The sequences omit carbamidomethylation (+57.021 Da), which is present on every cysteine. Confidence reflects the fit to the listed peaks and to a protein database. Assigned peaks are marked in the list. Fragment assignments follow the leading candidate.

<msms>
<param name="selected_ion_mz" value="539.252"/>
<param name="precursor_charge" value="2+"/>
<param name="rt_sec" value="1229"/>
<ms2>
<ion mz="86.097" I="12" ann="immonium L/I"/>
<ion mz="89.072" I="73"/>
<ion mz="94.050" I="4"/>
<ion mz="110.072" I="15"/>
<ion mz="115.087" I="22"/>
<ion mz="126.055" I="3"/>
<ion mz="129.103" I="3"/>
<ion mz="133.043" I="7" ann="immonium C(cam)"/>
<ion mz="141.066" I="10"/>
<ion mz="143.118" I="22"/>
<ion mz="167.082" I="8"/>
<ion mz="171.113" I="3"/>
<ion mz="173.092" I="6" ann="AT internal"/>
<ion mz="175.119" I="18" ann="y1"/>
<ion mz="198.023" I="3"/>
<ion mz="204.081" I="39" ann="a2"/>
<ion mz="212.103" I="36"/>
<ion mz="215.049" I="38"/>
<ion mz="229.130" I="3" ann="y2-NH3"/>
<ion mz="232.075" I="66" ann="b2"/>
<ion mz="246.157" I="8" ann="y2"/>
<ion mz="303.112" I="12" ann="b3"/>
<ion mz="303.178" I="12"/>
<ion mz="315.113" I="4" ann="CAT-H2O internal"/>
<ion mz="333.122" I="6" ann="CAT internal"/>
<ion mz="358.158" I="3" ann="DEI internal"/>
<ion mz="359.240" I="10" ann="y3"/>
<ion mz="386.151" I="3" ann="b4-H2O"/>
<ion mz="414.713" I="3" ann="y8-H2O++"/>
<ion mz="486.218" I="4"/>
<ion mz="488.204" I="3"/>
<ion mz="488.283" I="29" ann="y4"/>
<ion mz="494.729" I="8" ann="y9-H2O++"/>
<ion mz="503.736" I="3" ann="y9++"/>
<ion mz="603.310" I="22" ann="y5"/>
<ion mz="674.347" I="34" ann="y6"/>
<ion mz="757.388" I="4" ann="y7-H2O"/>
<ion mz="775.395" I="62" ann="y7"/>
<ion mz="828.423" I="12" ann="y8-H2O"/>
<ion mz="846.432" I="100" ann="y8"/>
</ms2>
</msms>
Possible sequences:
- ACATADEIAR (high)
Chemical formula: C42H72N14O17S
Calculated mass: 1076.4921 Da
Explained intensity: 64%
Measured neutral mass: 1076.489 Da

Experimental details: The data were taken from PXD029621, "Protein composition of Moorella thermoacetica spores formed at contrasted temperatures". Source species: Moorella thermoacetica ATCC 39073. Experimental condition: strain: ATCC 39073; material: spores; treatment: sporulation at 55 °C; medium: meat liver agar; extract: total spore protein extract. Digestion: trypsin. Recorded with HCD fragmentation (instrument: Exactive Plus).